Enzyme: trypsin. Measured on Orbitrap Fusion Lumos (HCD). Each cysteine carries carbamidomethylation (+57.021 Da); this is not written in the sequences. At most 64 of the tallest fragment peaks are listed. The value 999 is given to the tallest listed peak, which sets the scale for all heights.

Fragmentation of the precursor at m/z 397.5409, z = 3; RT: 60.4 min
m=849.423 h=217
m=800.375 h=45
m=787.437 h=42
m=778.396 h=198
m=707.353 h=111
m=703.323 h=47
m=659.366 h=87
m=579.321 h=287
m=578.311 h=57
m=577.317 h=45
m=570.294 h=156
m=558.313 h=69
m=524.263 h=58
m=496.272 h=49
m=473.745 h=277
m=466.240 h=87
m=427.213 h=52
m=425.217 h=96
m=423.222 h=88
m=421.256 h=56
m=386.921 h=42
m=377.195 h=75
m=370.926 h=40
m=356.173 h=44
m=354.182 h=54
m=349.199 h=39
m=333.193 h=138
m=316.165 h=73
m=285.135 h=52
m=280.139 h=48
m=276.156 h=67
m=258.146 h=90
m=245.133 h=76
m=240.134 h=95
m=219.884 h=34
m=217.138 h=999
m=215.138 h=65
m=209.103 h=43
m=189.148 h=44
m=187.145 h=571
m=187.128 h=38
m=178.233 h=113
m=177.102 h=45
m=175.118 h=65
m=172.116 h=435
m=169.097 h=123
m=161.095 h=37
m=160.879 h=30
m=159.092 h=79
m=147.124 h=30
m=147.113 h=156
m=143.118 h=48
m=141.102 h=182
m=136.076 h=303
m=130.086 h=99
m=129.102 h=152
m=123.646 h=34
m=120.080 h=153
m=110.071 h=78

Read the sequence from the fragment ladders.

The 3+ precursor ion, m/z 397.5409, has neutral mass 1189.601 Da.

The y series goes from the C-terminus, and its starting value is water plus a proton (19.018):
y1 147.113: +128.095 = K
y2 276.156: +129.043 = E
y3 423.222: +147.066 = F
y4 570.294: +147.072 = F
y5 707.353: +137.059 = H
y6 778.396: +71.043 = A
y7 849.423: +71.027 = A
Beyond the last y ion, up to the whole peptide (MH+): 341.19 = residues not identified by this step

That gives {341.19}AAHFFEK; these steps do not settle the rest.

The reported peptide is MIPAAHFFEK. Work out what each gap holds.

Gap 341.19 -> MIP (341.177)
Peptide mass: 1189.595 Da (calculated).

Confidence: 99%
Peaks accounted for:
mz,ion
217.138,a2
473.745,y8++
849.423,y7
778.396,y6
141.102,int. PA-CO
570.294,y4
147.113,y1
120.080,imm(F)
129.102,y1-H2O
169.097,int. PA
707.353,y5
130.086,y1-NH3
425.217,y7++
240.134,int. PAA
258.146,y2-H2O
423.222,y3
466.240,b5-H2O
110.071,imm(H)
245.133,b2
377.195,int. PAAH
316.165,y8+++
276.156,y2
524.263,int. PAAHF
354.182,y5++
427.213,int. AAHF
285.135,int. HF
280.139,int. AAH
356.173,int. AHF
209.103,int. AH